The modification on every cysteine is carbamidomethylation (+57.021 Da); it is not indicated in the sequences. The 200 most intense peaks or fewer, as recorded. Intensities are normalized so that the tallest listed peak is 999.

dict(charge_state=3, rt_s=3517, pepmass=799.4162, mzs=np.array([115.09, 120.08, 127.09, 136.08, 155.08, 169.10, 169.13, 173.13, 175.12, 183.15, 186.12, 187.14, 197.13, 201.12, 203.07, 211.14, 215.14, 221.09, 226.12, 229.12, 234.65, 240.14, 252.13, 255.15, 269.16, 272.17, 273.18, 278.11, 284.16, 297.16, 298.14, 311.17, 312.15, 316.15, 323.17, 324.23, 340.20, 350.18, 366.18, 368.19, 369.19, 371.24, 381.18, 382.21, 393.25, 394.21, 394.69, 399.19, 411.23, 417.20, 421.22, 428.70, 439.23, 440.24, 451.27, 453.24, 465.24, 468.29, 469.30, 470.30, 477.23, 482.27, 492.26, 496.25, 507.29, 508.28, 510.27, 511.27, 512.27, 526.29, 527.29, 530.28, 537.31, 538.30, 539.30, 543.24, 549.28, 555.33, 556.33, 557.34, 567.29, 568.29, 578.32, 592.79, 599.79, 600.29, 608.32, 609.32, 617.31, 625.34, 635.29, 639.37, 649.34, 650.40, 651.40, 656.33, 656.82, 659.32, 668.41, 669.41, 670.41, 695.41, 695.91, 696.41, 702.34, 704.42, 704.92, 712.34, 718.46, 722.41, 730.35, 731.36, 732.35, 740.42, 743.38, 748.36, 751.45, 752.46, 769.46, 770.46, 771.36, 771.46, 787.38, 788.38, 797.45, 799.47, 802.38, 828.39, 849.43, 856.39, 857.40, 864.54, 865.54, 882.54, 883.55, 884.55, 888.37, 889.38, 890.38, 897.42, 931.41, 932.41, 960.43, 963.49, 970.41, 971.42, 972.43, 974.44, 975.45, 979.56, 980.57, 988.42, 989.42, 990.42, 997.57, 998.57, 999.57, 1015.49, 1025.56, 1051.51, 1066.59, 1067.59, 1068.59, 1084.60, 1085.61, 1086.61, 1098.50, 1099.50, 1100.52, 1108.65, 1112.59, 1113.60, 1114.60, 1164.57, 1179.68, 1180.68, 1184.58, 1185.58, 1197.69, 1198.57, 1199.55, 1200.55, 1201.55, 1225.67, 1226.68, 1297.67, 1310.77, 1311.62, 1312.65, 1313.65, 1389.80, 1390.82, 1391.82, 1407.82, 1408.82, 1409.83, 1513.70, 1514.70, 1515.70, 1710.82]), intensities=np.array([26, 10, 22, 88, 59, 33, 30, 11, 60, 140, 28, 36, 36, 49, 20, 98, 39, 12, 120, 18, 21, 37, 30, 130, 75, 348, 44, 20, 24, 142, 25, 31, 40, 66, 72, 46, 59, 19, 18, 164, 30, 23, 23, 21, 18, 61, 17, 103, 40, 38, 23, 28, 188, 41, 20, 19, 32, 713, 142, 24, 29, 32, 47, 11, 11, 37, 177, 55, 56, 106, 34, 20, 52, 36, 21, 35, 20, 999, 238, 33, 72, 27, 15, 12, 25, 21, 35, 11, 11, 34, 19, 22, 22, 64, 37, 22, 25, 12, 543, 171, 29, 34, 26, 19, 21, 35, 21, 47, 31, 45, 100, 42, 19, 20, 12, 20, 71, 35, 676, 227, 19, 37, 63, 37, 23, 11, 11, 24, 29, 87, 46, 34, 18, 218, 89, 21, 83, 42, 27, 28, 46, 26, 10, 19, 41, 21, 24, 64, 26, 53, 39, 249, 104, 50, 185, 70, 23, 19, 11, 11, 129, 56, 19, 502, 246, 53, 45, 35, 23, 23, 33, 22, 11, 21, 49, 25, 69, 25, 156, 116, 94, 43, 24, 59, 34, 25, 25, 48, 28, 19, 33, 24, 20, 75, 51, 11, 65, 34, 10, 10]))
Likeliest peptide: [Acetyl]-GPAAAAAGYGCPLLSDLTLSPVPR 99%
PTMs: acetylation on the N-terminus | Elemental formula: C106H170N28O33S | Protein's organism: Homo sapiens | Order taken from the database: G1-C11
Interpreted peaks: 175.12 is y1, 272.17 is y2, 371.24 is y3, 186.12 is y3++, 468.29 is y4, 234.65 is y4++, 555.33 is y5, 668.41 is y6, 769.46 is y7, 882.54 is y8, 997.57 is y9, 1084.60 is y10, 1197.69 is y11, 1310.77 is y12, 1407.82 is y13, 704.42 is y13++, 1199.55 is b13, 255.15 is y2-NH3, 451.27 is y4-NH3, 537.31 is y5-H2O, 538.30 is y5-NH3, 269.16 is y5-H2O++, 650.40 is y6-H2O, 751.45 is y7-H2O, 979.56 is y9-H2O, 1066.59 is y10-H2O, 1179.68 is y11-H2O, 1389.80 is y13-H2O, 695.41 is y13-H2O++, 1710.82 is b18-H2O, 169.10 is a2, 240.14 is a3, 169.13 is internal-PV-CO, 173.13 is internal-LS-CO, 183.15 is internal-PL-CO, 187.14 is internal-LT-CO, 197.13 is internal-PV, 201.12 is internal-LS, 203.07 is internal-SD, 211.14 is internal-PL, 215.14 is internal-LT, 221.09 is internal-GY, 229.12 is internal-DL, 278.11 is internal-GYG, 284.16 is internal-SPV, 298.14 is internal-LSD-H2O, 311.17 is internal-PAAA, 316.15 is internal-LSD, 324.23 is internal-PLL, 382.21 is internal-PAAAA, 417.20 is internal-SDLT, 453.24 is internal-PAAAAA, 526.29 is internal-PLLSD, 639.37 is internal-PLLSDL, 136.08 is imm Y, 273.18 is y2 isotope, 469.30 is y4 isotope, 470.30 is y4 2nd isotope, 527.29 is internal-PLLSD isotope, 556.33 is y5 isotope, 557.34 is y5 2nd isotope, 651.40 is y6-H2O isotope, 669.41 is y6 isotope, 670.41 is y6 2nd isotope, 704.92 is y13++ isotope, 770.46 is y7 isotope, 771.46 is y7 2nd isotope, 883.55 is y8 isotope, 884.55 is y8 2nd isotope, 980.57 is y9-H2O isotope, 998.57 is y9 isotope, 999.57 is y9 2nd isotope, 1067.59 is y10-H2O isotope, 1068.59 is y10-H2O 2nd isotope, 1085.61 is y10 isotope, 1086.61 is y10 2nd isotope, 1180.68 is y11-H2O isotope, 1200.55 is b13 isotope, 1201.55 is b13 2nd isotope, 1408.82 is y13 isotope, 1409.83 is y13 2nd isotope

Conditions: organism=Homo sapiens. The protease used was trypsin. Which fragmentation method? HCD.